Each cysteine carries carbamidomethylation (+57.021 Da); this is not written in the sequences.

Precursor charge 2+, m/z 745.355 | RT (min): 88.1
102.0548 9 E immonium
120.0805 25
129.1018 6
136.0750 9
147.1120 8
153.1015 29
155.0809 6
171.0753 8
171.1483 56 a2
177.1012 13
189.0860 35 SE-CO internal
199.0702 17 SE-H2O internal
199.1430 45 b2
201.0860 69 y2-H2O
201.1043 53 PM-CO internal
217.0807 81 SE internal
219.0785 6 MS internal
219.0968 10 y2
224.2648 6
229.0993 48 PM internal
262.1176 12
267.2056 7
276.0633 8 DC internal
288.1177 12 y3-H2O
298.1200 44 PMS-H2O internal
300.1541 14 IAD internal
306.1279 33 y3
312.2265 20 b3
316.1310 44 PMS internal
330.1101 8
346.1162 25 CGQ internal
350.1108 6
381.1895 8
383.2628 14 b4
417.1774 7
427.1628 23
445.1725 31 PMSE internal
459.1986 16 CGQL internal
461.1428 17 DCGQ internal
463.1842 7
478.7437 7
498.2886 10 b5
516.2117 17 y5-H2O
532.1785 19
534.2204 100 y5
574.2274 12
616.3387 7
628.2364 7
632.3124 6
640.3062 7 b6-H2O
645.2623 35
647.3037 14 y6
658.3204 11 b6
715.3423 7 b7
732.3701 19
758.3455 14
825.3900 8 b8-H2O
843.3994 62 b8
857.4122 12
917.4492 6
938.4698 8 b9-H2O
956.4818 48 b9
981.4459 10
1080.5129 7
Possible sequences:
#1 VVIADCGQLPMSEA, probability 99%
Modified residues: only the fixed ones
Elemental formula: C62H104N16O22S2
Calculated mass: 1488.6953 Da
From protein: Photosynthetic NDH subunit of lumenal location 5, chloroplastic (PNSL5, Q9ASS6)
Protein positions: 246-259
Neutral mass: 1488.695 Da
Order taken from the database: P10-M11, E13-A14

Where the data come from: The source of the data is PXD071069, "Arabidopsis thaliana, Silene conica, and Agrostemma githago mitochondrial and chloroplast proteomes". Percoll-gradient chloroplasts from rosette leaves; lysis with PreOmics iST buffer, S-trap trypsin digestion; nanoLC (EASY-nLC 1200, Aurora 25 cm C18, 160 min gradient) on Q Exactive HF, positive ESI, data-dependent top-12 MS/MS; label-free quantification. Sample conditions: organism: Arabidopsis thaliana; strain: Col-0; material: purified chloroplasts from rosette leaves; time: about 9 weeks after sowing; medium: potting mix, short day (10 h light); extract: PreOmics iST lysis, S-trap tryptic digest. Digestion protease: trypsin. Spectra were recorded on Q Exactive HF using HCD fragmentation.